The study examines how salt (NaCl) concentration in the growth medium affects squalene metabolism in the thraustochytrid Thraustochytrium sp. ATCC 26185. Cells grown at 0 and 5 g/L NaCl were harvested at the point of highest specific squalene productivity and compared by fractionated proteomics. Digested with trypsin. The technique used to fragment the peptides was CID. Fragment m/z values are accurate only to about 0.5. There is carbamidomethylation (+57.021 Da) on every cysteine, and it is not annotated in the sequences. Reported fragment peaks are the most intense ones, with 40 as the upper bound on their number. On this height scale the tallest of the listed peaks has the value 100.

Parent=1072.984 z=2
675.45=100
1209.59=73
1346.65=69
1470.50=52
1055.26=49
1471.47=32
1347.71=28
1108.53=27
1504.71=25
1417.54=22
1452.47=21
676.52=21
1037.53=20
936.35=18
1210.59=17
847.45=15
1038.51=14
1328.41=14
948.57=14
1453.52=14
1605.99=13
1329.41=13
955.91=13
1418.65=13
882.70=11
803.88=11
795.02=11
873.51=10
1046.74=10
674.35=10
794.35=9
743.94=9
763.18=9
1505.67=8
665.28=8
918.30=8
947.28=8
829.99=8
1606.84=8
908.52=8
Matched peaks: 675.45 = y7, 847.45 = y9, 948.57 = y10, 1108.53 = y11, 1209.59 = y12, 1346.65 = y13, 1417.54 = y14, 1504.71 = y15, 882.70 = y18^2, 955.91 = y19^2, 936.35 = b9, 1037.53 = b10, 1470.50 = b14, 743.94 = y15-H2O^2, 829.99 = y17-H2O^2, 873.51 = y18-H2O^2, 908.52 = a9, 676.52 = y7 13C, 1038.51 = b10 13C, 1210.59 = y12 13C, 1347.71 = y13 13C, 1418.65 = y14 13C, 1471.47 = b14 13C, 1505.67 = y15 13C
Interpretation: AYFSATSAHTCTGDGGAMALR (0.99)
Backbone bonds with an ion: 10 of 20
Neutral mass: 2143.953 Da